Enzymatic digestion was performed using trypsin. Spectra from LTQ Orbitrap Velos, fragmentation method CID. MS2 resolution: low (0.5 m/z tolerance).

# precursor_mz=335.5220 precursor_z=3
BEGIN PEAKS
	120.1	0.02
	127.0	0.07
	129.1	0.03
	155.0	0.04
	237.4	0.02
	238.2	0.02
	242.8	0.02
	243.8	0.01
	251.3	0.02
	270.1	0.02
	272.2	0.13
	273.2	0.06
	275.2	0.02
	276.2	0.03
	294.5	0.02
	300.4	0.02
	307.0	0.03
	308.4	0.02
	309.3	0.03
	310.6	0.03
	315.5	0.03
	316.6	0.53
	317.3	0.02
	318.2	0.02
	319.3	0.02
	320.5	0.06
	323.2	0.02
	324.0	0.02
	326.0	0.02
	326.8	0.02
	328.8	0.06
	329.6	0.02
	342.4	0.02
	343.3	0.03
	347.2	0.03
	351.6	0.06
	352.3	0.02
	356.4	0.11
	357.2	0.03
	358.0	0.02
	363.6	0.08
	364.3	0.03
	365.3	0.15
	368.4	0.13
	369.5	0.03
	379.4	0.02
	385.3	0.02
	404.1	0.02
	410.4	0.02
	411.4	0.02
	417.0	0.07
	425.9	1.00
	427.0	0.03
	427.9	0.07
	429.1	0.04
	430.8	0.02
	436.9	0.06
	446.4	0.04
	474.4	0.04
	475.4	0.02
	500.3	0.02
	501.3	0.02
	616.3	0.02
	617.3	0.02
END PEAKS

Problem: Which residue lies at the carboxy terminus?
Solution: That is arginine (R).

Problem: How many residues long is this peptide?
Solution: 9 residues long.

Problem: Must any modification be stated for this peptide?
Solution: No reportable modification.

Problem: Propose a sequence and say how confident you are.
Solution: GPDFLATKR 0.99

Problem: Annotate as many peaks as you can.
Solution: y7(2+) (425.9); y8(3+) (316.6); y6(2+) (368.4); b2 (155.0); imm F (120.1)

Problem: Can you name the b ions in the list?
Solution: b2.

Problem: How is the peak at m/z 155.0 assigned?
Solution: The peak at m/z 155.0 is b2: the first 2 residues (GP), charge 1+.

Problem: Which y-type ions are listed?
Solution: y6, y7 and y8.

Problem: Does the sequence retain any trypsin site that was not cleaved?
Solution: 1 in total, after K8.